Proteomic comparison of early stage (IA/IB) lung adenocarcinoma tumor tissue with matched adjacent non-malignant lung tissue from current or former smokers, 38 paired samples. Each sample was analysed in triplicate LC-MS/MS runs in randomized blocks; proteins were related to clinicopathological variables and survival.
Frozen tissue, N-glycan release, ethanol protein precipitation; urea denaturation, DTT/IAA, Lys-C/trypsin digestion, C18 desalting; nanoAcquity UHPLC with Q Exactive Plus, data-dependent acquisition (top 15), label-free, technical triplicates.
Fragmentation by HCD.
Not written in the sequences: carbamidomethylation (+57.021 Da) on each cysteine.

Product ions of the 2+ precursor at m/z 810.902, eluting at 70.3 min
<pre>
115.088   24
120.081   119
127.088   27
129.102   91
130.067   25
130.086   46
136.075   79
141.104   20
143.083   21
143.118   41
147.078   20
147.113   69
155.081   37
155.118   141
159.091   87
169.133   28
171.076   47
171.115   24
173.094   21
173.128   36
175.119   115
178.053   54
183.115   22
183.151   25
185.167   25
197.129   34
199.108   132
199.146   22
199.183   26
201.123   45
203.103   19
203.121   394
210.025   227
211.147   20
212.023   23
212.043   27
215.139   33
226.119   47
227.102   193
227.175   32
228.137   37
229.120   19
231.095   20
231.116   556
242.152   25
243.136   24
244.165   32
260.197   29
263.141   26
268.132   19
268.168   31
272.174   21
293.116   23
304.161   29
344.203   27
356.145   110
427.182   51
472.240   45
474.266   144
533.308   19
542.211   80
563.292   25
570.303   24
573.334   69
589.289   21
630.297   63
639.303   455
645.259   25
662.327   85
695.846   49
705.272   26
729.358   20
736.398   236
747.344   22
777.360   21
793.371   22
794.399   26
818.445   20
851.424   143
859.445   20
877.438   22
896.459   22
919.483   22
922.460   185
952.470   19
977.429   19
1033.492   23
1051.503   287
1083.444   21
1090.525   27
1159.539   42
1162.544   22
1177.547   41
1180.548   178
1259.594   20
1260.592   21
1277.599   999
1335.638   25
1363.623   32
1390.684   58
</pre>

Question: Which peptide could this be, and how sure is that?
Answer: VMIPEEADYVGIER
Certainty: 0.99
Also possible: none

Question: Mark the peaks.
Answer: 175.119: y(1), 304.161: y(2), 474.266: y(4), 573.334: y(5), 736.398: y(6), 851.424: y(7), 922.460: y(8), 1051.503: y(9), 1180.548: y(10), 1277.599: y(11), 639.303: y(11)^2+, 1390.684: y(12), 695.846: y(12)^2+, 231.116: b(2), 344.203: b(3), 1033.492: y(9)-H2O, 1162.544: y(10)-H2O, 1259.594: y(11)-H2O, 630.297: y(11)-H2O^2+, 203.121: a(2), 199.108: PE-CO internal, 227.102: PE internal, 263.141: YV internal, 356.145: PEE internal, 427.182: PEEA internal, 542.211: PEEAD internal, 705.272: PEEADY internal, 136.075: imm. Y, 1260.592: y(11)-H2O 13C